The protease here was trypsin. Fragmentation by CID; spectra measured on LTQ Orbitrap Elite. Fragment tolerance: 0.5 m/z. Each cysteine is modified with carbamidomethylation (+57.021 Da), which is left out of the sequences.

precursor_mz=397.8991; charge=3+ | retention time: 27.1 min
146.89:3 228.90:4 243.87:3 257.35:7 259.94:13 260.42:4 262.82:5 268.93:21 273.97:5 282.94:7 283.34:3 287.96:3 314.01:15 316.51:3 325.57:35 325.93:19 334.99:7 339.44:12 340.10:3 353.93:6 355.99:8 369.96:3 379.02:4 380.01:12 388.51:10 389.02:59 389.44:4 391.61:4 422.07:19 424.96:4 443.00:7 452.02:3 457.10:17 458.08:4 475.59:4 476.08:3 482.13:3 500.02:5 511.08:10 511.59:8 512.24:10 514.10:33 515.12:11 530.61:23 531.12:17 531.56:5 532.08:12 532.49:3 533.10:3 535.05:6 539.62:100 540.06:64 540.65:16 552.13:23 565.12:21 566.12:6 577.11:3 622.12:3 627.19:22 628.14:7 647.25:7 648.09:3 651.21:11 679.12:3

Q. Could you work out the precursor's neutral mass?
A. Applying (m/z − 1.00728) × 3 yields 1190.675 Da.

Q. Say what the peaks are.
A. 146.89 = y1; 457.10 = y4; 514.10 = y5; 627.19 = y6; 314.01 = y6 2+; 511.08 = y10 2+; 539.62 = y11 2+; 379.02 = b4; 565.12 = b6; 339.44 = b7 2+; 458.08 = y4 iso1; 515.12 = y5 iso1; 566.12 = b6 iso1; 628.14 = y6 iso1

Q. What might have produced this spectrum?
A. IGAHSVIGPNVK, 99%

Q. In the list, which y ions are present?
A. y1, y4, y5, y6, y10 and y11.

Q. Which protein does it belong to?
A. UDP-3-O-acylglucosamine N-acyltransferase (lpxD, A0A7K3V8J2, Rhizobium leguminosarum), residues 155 to 166; it is shared, with other genes numbering 1.

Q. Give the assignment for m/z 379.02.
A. m/z 379.02 is assigned as b4, that is, the first 4 residues (IGAH), charge 1+.

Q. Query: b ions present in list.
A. b4, b6 and b7.